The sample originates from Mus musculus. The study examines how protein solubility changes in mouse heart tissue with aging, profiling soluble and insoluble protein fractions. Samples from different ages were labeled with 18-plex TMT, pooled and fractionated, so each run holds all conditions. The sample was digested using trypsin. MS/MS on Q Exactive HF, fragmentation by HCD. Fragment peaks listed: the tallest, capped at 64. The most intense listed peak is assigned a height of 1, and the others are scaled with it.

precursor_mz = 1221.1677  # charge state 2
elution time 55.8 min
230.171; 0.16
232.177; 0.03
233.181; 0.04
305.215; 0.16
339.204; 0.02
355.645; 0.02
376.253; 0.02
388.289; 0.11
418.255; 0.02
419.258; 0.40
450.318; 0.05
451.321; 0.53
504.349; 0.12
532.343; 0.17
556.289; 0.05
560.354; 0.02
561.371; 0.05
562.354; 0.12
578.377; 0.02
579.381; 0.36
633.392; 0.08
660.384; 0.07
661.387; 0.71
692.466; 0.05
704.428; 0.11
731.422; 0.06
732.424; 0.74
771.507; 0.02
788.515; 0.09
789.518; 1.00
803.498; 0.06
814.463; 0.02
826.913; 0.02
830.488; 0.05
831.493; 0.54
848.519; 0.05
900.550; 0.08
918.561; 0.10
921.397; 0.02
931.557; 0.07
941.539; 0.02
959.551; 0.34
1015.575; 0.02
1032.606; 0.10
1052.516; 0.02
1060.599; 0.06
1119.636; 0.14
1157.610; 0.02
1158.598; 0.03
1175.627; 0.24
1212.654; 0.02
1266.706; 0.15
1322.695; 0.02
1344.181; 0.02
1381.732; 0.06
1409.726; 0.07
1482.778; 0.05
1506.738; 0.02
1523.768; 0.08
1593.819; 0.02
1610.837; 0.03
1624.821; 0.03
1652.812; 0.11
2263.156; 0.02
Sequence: [TMTpro]-NLEAVQTDFSNEPLQK[TMTpro] (firm, 99%)
Mods: a TMTpro tag on the N-terminus and a TMTpro tag on K16
Molecular formula: C95[13C]14H175N23[15N]4O35
Theoretical neutral mass: 2440.3095 Da
Mass error: +4.6 ppm
Share of listed intensity explained: 88%
Bond coverage: 15 of 15
From protein: Guanine nucleotide-exchange factor SEC12 (Preb, Q9WUQ2)
Taxon: Mus musculus
Interpreted peaks: 789.52 y4; 732.42 b4; 661.39 b3; 831.49 b5; 451.32 y1; 419.26 b1; 579.38 y2; 959.55 b6; 1175.63 b8; 532.34 b2; 305.22 tag ion; 1266.71 y8; 1119.64 y7; 504.35 a2; 562.35 y2-NH3; 1652.81 b12; 704.43 a4; 918.56 y5; 1032.61 y6; 900.55 y5-H2O; 633.39 a3; 1523.77 b11; 931.56 a6; 1409.73 b10; 1381.73 y9; 1060.60 b7; 803.50 a5; 692.47 y3; 561.37 y2-H2O; 1482.78 y10; 1610.84 y11; 1158.60 b8-NH3; 1624.82 a12; 339.20 int PLQ; 1212.65 p-NH3^2+; 771.51 y4-H2O; 1506.74 b11-NH3; 1322.70 b9; 1593.82 y11-NH3; 814.46 b5-NH3; 1157.61 b8-H2O; 1015.58 y6-NH3; 941.54 b6-H2O